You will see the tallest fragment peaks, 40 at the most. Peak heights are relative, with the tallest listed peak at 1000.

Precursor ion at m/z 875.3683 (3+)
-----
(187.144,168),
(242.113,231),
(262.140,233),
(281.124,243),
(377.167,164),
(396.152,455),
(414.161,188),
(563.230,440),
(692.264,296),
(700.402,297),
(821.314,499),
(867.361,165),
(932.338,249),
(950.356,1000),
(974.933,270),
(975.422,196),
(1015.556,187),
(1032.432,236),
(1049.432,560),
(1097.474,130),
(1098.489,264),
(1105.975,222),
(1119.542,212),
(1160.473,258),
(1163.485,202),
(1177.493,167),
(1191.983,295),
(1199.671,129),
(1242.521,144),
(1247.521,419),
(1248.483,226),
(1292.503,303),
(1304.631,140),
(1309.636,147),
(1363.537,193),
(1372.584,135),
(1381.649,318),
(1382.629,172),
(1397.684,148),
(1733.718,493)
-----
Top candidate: [Carbamyl]-PTGDFDSKPSWADQVEEEGEDDK
Reliability: 99%
Modifications: carbamylation on the N-terminus | Elemental formula: C110H158N28O47 | Precursor mass error: -0.1 ppm | Explained intensity: 71% | Bonds covered: 17 of 22 | Protein's organism: Homo sapiens | Neutral mass: 2623.083 Da | Order not fixed by the main ion series: S7-K8, P9-W11, G19-E20, D22-K23
Fragment assignments:
-----
(187.144,168) "unassigned",
(242.113,231) "b2",
(262.140,233) "y2",
(281.124,243) "b3-H2O",
(377.167,164) "y3",
(396.152,455) "b4-H2O",
(414.161,188) "b4",
(563.230,440) "y5",
(692.264,296) "y6",
(700.402,297) "unassigned",
(821.314,499) "y7",
(867.361,165) "y15^2",
(932.338,249) "y8-H2O",
(950.356,1000) "y8",
(974.933,270) "y17^2",
(975.422,196) "unassigned",
(1015.556,187) "unassigned",
(1032.432,236) "y18^2",
(1049.432,560) "y9",
(1097.474,130) "y19-NH3^2",
(1098.489,264) "unassigned",
(1105.975,222) "y19^2",
(1119.542,212) "unassigned",
(1160.473,258) "y10-NH3",
(1163.485,202) "y20^2",
(1177.493,167) "y10",
(1191.983,295) "y21^2",
(1199.671,129) "unassigned",
(1242.521,144) "y22^2",
(1247.521,419) "unassigned",
(1248.483,226) "unassigned",
(1292.503,303) "y11",
(1304.631,140) "unassigned",
(1309.636,147) "unassigned",
(1363.537,193) "y12",
(1372.584,135) "unassigned",
(1381.649,318) "unassigned",
(1382.629,172) "unassigned",
(1397.684,148) "unassigned",
(1733.718,493) "y15"
-----

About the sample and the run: The sample is from Homo sapiens. Sample conditions: run type: fraction series; material: cell lysate tryptic digest; method: 2D SCX-RP UHPLC-MS/MS, long gradients; fraction: SCX 10 mM salt step. Peptides were generated by digestion with trypsin. Ion dissociation was performed by HCD.